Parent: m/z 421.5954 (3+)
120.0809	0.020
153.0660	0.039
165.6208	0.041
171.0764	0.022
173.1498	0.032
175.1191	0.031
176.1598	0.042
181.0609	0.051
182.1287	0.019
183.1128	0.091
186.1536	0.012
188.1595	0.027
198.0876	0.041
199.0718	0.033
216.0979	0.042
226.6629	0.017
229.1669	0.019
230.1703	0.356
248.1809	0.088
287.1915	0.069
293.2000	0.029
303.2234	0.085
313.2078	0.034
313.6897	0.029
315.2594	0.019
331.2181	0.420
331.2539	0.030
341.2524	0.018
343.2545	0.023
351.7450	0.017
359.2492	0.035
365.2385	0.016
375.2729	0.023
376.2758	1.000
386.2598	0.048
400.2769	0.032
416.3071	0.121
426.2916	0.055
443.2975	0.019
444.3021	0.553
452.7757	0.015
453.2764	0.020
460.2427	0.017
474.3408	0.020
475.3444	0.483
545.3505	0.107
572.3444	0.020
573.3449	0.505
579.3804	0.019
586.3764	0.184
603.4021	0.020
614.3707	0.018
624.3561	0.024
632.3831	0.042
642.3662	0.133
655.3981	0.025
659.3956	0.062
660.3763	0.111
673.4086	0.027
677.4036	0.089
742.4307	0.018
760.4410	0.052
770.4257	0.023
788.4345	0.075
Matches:
- [TMT6plex]-TLESQVK[TMT6plex] (confidence 0.99)
Precursor mass error: -0.3 ppm | Intensity explained: 77% | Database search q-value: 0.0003 | Observed mass: 1261.764 Da | Order not shown by the fragments: none
Annotated peaks: {"internal SQ-H2O": 198.0876, "internal SQ": 216.0979, "cleaved tag": 230.1703, "a1": 303.2234, "b1": 331.2181, "y1-NH3": 359.2492, "y1": 376.2758, "a2": 416.3071, "b2-H2O": 426.2916, "b2": 444.3021, "y2": 475.3444, "a3": 545.3505, "b3": 573.3449, "y3-NH3": 586.3764, "y3": 603.4021, "a4": 632.3831, "b4-H2O": 642.3662, "b4": 660.3763, "y4-NH3": 673.4086, "a5": 760.4410, "b5-H2O": 770.4257, "b5": 788.4345}

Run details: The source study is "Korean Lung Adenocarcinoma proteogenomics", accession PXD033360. Sample species: Homo sapiens. Recorded for this sample: material: lung tissue; clinical group: never-smoker lung adenocarcinoma without EGFR or ALK alteration; extract: tryptic peptides, high-pH reversed-phase fraction, global proteome; fraction: 19. Proteolytic enzyme: trypsin. Spectra were acquired by HCD fragmentation; the instrument was Q Exactive.